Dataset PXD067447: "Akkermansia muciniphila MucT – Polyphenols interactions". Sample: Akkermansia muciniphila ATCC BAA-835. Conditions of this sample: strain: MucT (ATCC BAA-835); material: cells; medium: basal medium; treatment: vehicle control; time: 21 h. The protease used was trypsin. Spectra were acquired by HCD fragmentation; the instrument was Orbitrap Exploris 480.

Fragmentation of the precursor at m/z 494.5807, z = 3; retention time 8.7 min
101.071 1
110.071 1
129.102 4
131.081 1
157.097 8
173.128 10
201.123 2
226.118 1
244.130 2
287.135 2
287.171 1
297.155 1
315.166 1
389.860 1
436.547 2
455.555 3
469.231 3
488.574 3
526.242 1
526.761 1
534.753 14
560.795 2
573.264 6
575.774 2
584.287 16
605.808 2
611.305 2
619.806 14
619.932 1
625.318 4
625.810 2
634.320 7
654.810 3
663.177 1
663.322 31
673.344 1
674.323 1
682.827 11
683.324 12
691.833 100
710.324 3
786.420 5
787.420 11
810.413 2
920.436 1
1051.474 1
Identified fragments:
573.264: y5
287.135: y5^2
710.324: y6
469.231: y8^2
534.753: y9^2
584.287: y10^2
619.806: y11^2
663.322: y12^2
691.833: y13^2
157.097: b2
244.130: b3
315.166: b4
920.436: y8-17
1051.474: y9-17
526.242: y9-17^2
575.774: y10-17^2
654.810: y12-17^2
682.827: y13-18^2
683.324: y13-17^2
226.118: b3-18
297.155: b4-18
129.102: a2
287.171: a4
488.574: parent-18^3
110.071: immonium H
Proposed peptide: VGSAVMARHPGRED
P(correct): 0.99
Formula: C60H100N22O20S | Calculated monoisotopic mass: 1480.7205 Da | Precursor error: -0.2 ppm | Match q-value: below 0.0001 | Protein match: 1,4-alpha-glucan branching enzyme (Amuc_1751, B2UML3) | Taxon: Akkermansia muciniphila | Neutral mass: 1480.720 Da